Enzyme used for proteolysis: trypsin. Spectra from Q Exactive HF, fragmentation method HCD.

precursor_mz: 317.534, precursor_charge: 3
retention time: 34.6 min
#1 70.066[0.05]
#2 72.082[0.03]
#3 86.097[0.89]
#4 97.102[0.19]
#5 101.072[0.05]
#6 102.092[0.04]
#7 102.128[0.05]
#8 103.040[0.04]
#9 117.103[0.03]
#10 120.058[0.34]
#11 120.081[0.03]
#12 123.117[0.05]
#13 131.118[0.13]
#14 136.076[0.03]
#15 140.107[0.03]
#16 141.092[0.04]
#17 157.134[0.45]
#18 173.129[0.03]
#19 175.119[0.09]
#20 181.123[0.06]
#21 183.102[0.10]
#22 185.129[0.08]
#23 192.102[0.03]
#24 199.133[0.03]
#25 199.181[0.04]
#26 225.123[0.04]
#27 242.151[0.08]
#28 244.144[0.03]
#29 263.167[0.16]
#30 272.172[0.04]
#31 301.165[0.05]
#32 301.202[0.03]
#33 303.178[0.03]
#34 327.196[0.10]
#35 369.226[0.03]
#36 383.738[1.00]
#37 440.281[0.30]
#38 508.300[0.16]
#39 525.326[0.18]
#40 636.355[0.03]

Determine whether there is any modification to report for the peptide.
No.

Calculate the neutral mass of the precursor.
Applying (m/z − 1.00728) × 3 yields 949.580 Da.

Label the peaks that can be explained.
70.066 [immonium P] | 86.097 [immonium L/I] | 101.072 [immonium Q] | 157.134 [a2] | 175.119 [y1] | 185.129 [b2] | 242.151 [internal LQ] | 263.167 [y4²⁺] | 272.172 [y2] | 327.196 [y5²⁺] | 383.738 [y6²⁺] | 440.281 [y7²⁺] | 508.300 [y4-NH3] | 525.326 [y4] | 636.355 [y5-NH3]

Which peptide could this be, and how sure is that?
ALLQPRPR (confident, 99%)

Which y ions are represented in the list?
y1, y2, y4, y5, y6 and y7.

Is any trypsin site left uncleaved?
Missed cleavages: none.